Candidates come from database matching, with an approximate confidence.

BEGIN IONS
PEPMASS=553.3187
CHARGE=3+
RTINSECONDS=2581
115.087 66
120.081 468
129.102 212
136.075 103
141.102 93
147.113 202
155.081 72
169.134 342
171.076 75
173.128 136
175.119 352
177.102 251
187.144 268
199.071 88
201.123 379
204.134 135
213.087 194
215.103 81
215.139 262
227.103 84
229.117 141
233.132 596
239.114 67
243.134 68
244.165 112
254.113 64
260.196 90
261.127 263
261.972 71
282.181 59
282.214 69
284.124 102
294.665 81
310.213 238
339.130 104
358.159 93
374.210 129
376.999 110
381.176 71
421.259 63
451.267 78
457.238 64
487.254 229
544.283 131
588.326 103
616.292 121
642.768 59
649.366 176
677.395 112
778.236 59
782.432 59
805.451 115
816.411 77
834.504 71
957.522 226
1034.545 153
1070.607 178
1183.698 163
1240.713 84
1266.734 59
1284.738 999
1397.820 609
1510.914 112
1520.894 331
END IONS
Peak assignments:
- y1, 175.12
- y5, 544.28
- y9, 957.52
- y10, 1070.61
- y11, 1183.70
- y12, 1284.74
- y13, 1397.82
- y14, 1510.91
- b2, 261.13
- b3, 374.21
- y7-NH3, 782.43
- y12-H2O, 1266.73
- b3-CH4SO, 310.21
- a2, 233.13
Call: M(+15.99)LITILGTVRPSANR, probability 99%
Modified residues: oxidation on M1 | Elemental formula: C71H128N22O21S | Error: -0.1 ppm | Intensity explained: 38% | Cleavages seen: 8 of 14 | Observed mass: 1656.934 Da

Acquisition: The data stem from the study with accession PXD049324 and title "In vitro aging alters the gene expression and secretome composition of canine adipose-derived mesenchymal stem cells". Sample: Canis lupus familiaris. Experimental condition: strain: adipose-derived mesenchymal stem cells; material: secretome (conditioned culture medium); health: healthy donor; medium: serum-free DMEM low glucose, 48 h; extract: TCA/deoxycholate protein precipitation, trypsin digest. Enzyme: trypsin. Mass spectrometer: Q Exactive Plus.